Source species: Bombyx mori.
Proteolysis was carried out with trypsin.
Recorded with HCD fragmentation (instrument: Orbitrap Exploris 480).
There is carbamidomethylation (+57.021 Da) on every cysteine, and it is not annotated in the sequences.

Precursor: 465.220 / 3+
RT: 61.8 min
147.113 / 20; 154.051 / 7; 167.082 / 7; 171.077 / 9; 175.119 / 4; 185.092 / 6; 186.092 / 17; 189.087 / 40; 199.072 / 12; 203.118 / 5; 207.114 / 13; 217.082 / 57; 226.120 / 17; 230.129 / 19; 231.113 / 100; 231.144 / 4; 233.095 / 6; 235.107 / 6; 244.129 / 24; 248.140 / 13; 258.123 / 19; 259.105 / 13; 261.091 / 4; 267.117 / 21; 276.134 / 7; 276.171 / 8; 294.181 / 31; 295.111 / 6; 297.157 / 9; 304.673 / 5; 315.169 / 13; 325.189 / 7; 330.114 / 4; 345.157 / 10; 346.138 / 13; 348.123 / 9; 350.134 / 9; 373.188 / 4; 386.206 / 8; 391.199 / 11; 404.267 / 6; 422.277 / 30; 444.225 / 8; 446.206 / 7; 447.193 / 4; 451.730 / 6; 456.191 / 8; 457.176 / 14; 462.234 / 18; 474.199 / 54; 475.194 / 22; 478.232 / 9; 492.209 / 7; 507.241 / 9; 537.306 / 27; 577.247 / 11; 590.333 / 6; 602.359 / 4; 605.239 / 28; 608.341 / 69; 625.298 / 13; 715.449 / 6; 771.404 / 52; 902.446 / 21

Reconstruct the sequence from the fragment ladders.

The precursor sits at m/z 465.220 with charge 3+, so the neutral mass is 1392.638 Da.

Start at 19.018 (water plus a proton) and follow the y series from the C-terminus:
y1 147.113: +128.095 = K
y2 294.181: +147.068 = F
y3 422.277: +128.096 = K
y4 537.306: +115.029 = D
y5 608.341: +71.035 = A
y6 771.404: +163.063 = Y
y7 902.446: +131.042 = M
Between the last y ion and the whole peptide (MH+): 491.20 = an unassigned stretch

Take a proton (1.007) as the start and read the b series from the N-terminus:
b2 276.134: +275.127 = a gap that may be F + Q, or K + M(+15.99) (this step gives no order)
b4 492.209: +216.075 = a gap that may be D + T, or E + S (this step gives no order)

Partial sequence: [275.127][216.075]MYADKFK.

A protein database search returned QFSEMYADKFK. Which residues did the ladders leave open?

- QF: calculated 275.127, observed 275.127
- SE: calculated 216.075, observed 216.075
The peptide's calculated mass is 1392.638 Da.

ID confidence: 0.99
Annotated peaks: y1 = 147.113 | y2 = 294.181 | y3 = 422.277 | y4 = 537.306 | y5 = 608.341 | y5++ = 304.673 | y6 = 771.404 | y6++ = 386.206 | y7 = 902.446 | y7++ = 451.730 | b2 = 276.134 | b4 = 492.209 | y2-H2O = 276.171 | y3-H2O = 404.267 | y5-H2O = 590.333 | y8-H2O++ = 507.241 | b2-H2O = 258.123 | b2-NH3 = 259.105 | b3-H2O = 345.157 | b3-NH3 = 346.138 | b4-H2O = 474.199 | b5-H2O = 605.239 | a2 = 248.140 | int SE-CO = 189.087 | int SE-H2O = 199.072 | int FS-CO = 207.114 | int SE = 217.082 | int EM-CO = 233.095 | int FS = 235.107 | int DK = 244.129 | int EM = 261.091 | int MY-CO = 267.117 | int MY = 295.111 | int ADK = 315.169 | int SEM-H2O = 330.114 | int SEM = 348.123 | int YAD = 350.134 | int DKF = 391.199 | int ADKF = 462.234 | int YADK = 478.232